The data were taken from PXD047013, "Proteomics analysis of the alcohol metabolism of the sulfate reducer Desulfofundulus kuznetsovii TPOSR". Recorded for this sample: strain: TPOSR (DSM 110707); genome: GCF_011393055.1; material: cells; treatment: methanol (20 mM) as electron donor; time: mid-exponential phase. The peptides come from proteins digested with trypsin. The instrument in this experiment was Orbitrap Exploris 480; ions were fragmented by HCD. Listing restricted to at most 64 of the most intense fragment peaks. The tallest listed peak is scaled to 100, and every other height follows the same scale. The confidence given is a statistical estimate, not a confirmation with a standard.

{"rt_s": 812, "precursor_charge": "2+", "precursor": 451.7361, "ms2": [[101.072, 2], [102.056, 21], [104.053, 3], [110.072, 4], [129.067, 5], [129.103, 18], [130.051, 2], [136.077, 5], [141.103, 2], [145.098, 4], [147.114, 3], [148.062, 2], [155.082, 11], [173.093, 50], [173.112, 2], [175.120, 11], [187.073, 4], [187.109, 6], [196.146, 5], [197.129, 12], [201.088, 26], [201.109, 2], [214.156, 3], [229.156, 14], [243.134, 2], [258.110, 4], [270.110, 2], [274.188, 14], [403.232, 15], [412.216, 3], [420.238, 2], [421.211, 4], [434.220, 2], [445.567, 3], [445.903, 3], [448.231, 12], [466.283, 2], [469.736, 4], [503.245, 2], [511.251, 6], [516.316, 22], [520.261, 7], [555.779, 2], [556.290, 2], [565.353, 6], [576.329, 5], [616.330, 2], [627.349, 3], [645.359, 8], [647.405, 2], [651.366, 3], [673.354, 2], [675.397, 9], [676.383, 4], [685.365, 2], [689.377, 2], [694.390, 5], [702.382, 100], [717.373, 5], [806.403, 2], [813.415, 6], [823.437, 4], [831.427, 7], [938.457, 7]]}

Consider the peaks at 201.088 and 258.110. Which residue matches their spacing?
The gap is 57.022, which matches glycine (G), residue mass 57.021.

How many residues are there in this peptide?
Residue count: 8.

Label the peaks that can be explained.
y1 +R 175.120; y3 +VE 403.232; y4 +L 516.316; y5 +E 645.359; y6 +G 702.382; y7 +E 831.427; b2 +AE 201.088; b3 +G 258.110; y5-H2O 627.349; y7-H2O 813.415; a2 173.093; internal EG 187.073; internal EL 243.134; imm. E 102.056

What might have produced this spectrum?
AEGELVER
Confidence: 0.98

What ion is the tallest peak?
What appears at m/z 702.382 is y6, namely the last 6 residues (GELVER), charge 1+.

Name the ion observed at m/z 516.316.
At m/z 516.316: y4, corresponding to the last 4 residues (LVER), charge 1+.

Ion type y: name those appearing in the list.
y1, y3, y4, y5, y6 and y7.